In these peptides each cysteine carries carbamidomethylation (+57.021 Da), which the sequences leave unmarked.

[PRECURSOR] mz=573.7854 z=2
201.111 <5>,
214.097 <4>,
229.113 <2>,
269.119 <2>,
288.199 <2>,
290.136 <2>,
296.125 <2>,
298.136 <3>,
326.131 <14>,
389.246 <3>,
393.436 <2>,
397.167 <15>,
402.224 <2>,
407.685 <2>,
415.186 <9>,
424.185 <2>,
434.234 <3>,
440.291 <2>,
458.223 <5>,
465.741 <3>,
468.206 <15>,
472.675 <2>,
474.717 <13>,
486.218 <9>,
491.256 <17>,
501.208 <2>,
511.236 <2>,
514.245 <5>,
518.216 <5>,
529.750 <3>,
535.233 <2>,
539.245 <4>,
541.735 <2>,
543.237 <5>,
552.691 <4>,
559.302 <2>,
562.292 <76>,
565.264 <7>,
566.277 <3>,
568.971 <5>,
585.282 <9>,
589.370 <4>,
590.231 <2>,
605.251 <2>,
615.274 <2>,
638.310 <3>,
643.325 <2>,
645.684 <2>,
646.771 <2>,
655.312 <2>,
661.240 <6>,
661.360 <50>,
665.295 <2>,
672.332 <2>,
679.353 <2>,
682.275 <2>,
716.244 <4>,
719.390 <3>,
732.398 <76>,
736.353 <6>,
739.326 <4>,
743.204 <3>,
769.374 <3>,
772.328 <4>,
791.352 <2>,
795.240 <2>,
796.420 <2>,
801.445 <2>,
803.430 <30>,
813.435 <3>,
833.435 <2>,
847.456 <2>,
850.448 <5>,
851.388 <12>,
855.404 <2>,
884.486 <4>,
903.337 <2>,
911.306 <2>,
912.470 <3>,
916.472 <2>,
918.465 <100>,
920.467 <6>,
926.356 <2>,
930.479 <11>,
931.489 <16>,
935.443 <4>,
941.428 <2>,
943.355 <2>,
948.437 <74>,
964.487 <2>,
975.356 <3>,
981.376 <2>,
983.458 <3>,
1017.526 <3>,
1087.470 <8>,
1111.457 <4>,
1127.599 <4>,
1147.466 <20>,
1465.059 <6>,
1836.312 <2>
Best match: EVDAAVAGWTK [0.99]
Modified residues: none
Mass error: -13.5 ppm
Protein's organism: Periconia digitata
Observed mass: 1145.556 Da
Order not shown by the fragments: W9-K11
Ion assignments:
229.113 → b2
326.131 → b3-H2O
397.167 → b4-H2O
402.224 → y8^2
415.186 → b4
434.234 → y3
458.223 → a5
468.206 → b5-H2O
486.218 → b5
491.256 → y4
562.292 → y5
565.264 → precursor-NH3^2
585.282 → b6
638.310 → b7-H2O
661.360 → y6
732.398 → y7
803.430 → y8
918.465 → y9
1017.526 → y10

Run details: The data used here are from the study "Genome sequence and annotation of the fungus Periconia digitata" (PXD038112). organism=Periconia digitata. The sample: strain: Y3 (CNCM I-4278); material: mycelium. Protein digestion was performed with trypsin. These spectra were measured on timsTOF Pro.